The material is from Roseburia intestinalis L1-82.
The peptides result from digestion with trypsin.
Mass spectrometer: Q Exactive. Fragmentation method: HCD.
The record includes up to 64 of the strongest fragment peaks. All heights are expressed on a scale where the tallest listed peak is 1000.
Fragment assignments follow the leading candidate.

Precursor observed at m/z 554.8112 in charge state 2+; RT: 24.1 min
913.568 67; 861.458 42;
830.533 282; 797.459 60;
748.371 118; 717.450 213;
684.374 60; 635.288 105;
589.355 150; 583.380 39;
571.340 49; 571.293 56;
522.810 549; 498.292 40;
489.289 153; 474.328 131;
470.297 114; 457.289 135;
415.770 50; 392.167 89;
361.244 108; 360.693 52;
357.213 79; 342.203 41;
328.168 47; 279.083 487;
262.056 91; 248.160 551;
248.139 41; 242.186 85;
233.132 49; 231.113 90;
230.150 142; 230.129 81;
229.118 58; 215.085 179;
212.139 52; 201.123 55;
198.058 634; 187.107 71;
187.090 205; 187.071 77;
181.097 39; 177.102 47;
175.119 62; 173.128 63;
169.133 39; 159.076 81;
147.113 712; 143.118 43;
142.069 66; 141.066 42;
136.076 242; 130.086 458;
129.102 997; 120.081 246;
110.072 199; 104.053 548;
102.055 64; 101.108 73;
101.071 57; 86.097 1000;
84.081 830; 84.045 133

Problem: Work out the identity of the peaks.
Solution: 147.113 [y1 +K]; 248.160 [y2 +T]; 361.244 [y3 +L]; 474.328 [y4 +I]; 589.355 [y5 +D]; 717.450 [y6 +K]; 830.533 [y7 +I]; 415.770 [y7++]; 489.289 [y8++ +M(+15.99)]; 279.083 [b2 +MM(+15.99)]; 392.167 [b3 +I]; 635.288 [b5 +KD]; 748.371 [b6 +I]; 861.458 [b7 +L]; 129.102 [y1-H2O]; 130.086 [y1-NH3]; 230.150 [y2-H2O]; 571.340 [y5-H2O]; 913.568 [y8-CH4SO]; 457.289 [y8-CH4SO++]; 215.085 [b2-CH4SO]; 328.168 [b3-CH4SO]; 571.293 [b5-CH4SO]; 684.374 [b6-CH4SO]; 797.459 [b7-CH4SO]; 522.810 [p-CH4SO++]; 201.123 [int. DI-CO]; 229.118 [int. DI]; 242.186 [int. IK]; 342.203 [int. DIL]; 357.213 [int. IKD]; 470.297 [int. IKDI]; 84.081 [immonium K-NH3]; 86.097 [immonium L/I]; 101.108 [immonium K]; 104.053 [immonium M]

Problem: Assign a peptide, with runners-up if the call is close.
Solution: MM(+15.99)IKDILTK
Conf.: probable, 95%
Competing matches: none found

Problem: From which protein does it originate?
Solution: Stage 0 sporulation protein A homolog (cheY_2, C7GBU6), residues 15 to 23.